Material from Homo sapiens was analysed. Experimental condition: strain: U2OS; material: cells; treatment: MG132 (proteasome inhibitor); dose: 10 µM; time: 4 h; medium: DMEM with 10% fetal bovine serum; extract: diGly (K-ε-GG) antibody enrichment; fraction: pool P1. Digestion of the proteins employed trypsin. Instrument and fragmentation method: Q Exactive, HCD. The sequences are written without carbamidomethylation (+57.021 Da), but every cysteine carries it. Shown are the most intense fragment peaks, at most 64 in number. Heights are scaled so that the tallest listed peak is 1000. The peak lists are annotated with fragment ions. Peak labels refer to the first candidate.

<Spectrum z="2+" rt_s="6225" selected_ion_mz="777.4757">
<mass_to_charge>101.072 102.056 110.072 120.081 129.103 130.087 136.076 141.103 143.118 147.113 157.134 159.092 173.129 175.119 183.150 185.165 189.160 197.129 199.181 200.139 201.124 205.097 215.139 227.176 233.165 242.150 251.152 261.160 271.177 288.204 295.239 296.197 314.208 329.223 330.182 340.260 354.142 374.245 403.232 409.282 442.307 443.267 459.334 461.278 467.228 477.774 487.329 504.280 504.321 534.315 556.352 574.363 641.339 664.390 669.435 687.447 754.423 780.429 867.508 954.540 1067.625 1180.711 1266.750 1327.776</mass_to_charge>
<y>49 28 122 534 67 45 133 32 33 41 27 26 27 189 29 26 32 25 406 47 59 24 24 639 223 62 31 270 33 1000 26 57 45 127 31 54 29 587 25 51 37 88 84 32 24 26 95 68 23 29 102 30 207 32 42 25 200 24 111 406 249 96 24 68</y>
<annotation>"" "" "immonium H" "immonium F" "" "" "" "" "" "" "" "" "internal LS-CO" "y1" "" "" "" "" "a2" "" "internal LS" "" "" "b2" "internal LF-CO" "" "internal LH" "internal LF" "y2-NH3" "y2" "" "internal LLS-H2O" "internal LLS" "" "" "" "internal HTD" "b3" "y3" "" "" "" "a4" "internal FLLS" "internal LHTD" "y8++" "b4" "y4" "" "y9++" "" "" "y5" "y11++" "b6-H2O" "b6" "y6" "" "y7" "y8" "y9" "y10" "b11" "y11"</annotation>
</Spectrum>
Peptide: LLFLLSLLHTDIR
Reliability: 99%
PTMs: none
Chemical formula: C74H124N18O18
Cleavages seen: 11 of 12
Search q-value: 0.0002
Source protein: Chaperone Ric-8B (RIC8B, Q9NVN3)
Species: Homo sapiens
Observed mass: 1552.937 Da